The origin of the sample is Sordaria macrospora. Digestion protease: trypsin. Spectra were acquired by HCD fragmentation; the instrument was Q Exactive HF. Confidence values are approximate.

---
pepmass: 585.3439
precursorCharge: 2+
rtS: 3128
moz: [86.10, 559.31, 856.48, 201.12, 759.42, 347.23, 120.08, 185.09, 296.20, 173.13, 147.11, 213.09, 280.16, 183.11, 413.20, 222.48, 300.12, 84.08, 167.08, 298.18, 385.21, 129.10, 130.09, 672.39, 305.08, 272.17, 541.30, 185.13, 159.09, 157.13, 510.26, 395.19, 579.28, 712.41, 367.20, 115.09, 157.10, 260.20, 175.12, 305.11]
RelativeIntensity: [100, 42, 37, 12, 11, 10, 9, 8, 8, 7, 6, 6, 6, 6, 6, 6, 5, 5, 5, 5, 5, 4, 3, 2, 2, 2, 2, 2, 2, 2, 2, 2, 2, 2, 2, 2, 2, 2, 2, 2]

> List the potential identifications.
{"LSIPSIPDSIK": "99%"}

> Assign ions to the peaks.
{"147.11": "y1", "260.20": "y2", "347.23": "y3", "559.31": "y5", "672.39": "y6", "759.42": "y7", "856.48": "y8", "201.12": "b2", "129.10": "y1-H2O", "130.09": "y1-NH3", "541.30": "y5-H2O", "183.11": "b2-H2O", "296.20": "b3-H2O", "173.13": "a2", "157.10": "int(PS-CO)", "167.08": "int(PS-H2O)", "185.09": "int(PS)", "213.09": "int(PD)", "280.16": "int(SIP-H2O)", "298.18": "int(SIP)", "300.12": "int(PDS)", "385.21": "int(SIPS)", "413.20": "int(SIPD)", "510.26": "int(PSIPD)", "84.08": "immonium K-NH3", "86.10": "immonium L/I"}